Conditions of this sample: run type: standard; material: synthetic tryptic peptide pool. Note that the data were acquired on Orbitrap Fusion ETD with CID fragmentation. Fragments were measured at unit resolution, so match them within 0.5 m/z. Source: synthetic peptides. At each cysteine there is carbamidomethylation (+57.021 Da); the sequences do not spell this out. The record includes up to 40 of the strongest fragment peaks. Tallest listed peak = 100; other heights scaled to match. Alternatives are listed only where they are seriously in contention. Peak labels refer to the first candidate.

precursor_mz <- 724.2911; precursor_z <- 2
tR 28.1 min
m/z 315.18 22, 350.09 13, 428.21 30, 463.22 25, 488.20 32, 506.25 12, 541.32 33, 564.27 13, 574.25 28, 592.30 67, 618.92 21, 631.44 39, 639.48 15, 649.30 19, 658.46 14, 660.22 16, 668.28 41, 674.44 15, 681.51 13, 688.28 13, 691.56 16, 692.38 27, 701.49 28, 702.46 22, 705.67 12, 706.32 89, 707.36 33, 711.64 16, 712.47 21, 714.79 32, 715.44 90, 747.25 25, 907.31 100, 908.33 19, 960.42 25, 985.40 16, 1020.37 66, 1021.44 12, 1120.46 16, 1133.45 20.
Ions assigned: {"y4": 488.20, "y6": 747.25, "y7": 907.31, "y8": 1020.37, "y9": 1133.45, "y10++": 631.44, "b3": 315.18, "b4": 428.21, "b5": 541.32, "b8": 960.42, "b9": 1120.46, "parent-H2O++": 715.44, "y7 iso1": 908.33, "y8 iso1": 1021.44}
Shortlist:
1) GEQIICCVCGDH - very high
Chemical formula: C56H90N18O21S3
Error: -0.9 ppm
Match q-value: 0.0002
Order not shown by the fragments: G1-E2, C7-V8, G10-H12